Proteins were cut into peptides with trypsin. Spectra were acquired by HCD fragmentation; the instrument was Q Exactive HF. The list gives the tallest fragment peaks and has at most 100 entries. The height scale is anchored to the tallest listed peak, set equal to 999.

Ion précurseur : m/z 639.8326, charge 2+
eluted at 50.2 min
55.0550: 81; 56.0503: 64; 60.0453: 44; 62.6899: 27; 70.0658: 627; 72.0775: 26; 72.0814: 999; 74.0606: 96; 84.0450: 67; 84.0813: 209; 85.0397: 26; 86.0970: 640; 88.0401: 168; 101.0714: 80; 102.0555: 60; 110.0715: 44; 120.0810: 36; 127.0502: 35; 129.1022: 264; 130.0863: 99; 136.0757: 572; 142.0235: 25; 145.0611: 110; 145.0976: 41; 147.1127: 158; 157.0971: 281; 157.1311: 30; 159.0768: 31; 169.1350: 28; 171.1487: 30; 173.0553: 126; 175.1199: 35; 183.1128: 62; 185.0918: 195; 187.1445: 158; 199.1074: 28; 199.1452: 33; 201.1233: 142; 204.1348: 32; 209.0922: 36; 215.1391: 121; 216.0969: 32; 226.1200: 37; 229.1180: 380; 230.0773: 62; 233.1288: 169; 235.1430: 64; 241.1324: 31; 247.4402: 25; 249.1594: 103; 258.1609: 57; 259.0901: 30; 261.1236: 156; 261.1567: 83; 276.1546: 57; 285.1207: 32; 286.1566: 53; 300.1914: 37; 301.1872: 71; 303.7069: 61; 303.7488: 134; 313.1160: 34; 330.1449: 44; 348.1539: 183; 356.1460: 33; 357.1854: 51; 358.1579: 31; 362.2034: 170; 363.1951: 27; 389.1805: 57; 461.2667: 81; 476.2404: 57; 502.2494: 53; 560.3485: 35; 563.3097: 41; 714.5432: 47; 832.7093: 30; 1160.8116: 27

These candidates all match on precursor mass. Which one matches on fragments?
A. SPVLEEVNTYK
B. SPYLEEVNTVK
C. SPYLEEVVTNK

Answer: C
The matched b and y ions number 2 for A, 5 for B and 7 for C.

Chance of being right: 0.99
Marked peaks:
* 60.0453 = a1+
* 70.0658 = imm P
* 72.0814 = imm V
* 74.0606 = imm T
* 84.0450 = imm E-H2O
* 84.0813 = imm K-NH3
* 86.0970 = imm L/I
* 102.0555 = imm E
* 129.1022 = y1-H2O+
* 130.0863 = y1-NH3+
* 136.0757 = imm Y
* 147.1127 = y1+
* 157.0971 = a2+
* 171.1487 = int. VV-CO
* 183.1128 = int. VT-H2O
* 185.0918 = b2+
* 199.1452 = int. VV
* 201.1233 = int. VT
* 216.0969 = int. TN
* 229.1180 = int. EV
* 233.1288 = int. PY-CO
* 259.0901 = int. EE
* 261.1236 = int. PY
* 261.1567 = y2+
* 300.1914 = int. VVT
* 330.1449 = b3-H2O+
* 348.1539 = b3+
* 358.1579 = int. EEV
* 362.2034 = y3+
* 461.2667 = y4+
* 560.3485 = y5+